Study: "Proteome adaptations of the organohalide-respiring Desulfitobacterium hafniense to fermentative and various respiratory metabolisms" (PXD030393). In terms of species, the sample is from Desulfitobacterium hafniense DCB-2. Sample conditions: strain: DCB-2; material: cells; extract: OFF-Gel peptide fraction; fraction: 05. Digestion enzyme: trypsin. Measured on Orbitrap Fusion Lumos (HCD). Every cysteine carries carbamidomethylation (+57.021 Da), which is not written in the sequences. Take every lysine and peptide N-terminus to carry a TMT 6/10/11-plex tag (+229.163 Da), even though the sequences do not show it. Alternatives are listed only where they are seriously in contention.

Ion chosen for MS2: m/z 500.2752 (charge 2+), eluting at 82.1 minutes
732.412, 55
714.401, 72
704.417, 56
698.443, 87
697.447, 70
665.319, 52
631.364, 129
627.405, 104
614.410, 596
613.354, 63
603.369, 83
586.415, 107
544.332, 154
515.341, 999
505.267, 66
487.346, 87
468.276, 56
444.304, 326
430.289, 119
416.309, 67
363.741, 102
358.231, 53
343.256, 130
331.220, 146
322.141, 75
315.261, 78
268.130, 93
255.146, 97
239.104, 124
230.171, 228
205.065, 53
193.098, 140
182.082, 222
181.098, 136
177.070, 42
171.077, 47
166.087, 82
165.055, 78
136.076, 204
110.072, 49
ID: TIAVM[+15.9949]GY
ID confidence: confident, 99%
Close rivals: none
Modified residues: oxidation on M5
Error: +4.9 ppm
Share of listed intensity explained: 62%
Taxon: Desulfitobacterium hafniense
Neutral mass: 998.536 Da
Termini: one end was not made by the enzyme
Fragment ions: b3 = 515.341, b4 = 614.410, b2 = 444.304, whole tag = 230.171, y1 = 182.082, immonium Y = 136.076, b1 = 331.220, y2 = 239.104, a4 = 586.415, a3 = 487.346, y3-64 = 322.141, b5-64 = 697.447, a2 = 416.309, precursor-64^2 = 468.276, internal M[+15.9949]G = 205.065, internal M[+15.9949]G-28 = 177.070